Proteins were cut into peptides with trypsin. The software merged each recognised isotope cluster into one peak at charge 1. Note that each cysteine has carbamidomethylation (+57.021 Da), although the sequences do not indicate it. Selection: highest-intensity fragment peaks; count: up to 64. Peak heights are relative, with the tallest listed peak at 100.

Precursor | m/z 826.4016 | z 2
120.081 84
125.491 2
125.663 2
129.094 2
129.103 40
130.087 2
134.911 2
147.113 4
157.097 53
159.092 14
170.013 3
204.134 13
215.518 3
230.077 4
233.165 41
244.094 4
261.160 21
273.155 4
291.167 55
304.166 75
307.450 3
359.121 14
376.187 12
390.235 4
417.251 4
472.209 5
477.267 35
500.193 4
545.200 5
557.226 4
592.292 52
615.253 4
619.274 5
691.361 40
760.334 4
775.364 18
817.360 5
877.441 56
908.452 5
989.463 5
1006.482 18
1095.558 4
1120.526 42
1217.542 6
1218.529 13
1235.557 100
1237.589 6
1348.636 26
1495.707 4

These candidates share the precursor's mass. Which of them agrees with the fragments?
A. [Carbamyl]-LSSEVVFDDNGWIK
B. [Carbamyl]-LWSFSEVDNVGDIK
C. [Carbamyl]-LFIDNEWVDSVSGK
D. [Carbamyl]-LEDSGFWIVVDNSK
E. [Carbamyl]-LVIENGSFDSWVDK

Best fit: C
Matched b and y ions per candidate: 3 for A, 3 for B, 17 for C, 3 for D and 3 for E.

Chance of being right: 0.90
Ion assignments:
147.11: y1
204.13: y2
291.17: y3
390.24: y4
477.27: y5
592.29: y6
691.36: y7
877.44: y8
1006.48: y9
1120.53: y10
1235.56: y11
1348.64: y12
1495.71: y13
157.10: b1
304.17: b2
417.25: b3
775.36: b6
130.09: y1-17
273.16: y3-18
989.46: y9-17
1217.54: y11-18
1218.53: y11-17
129.10: a1
230.08: int. DN
233.17: int. FI-28
244.09: int. NE
261.16: int. FI
359.12: int. DNE
376.19: int. FID
545.20: int. DNEW
120.08: imm(F)
159.09: imm(W)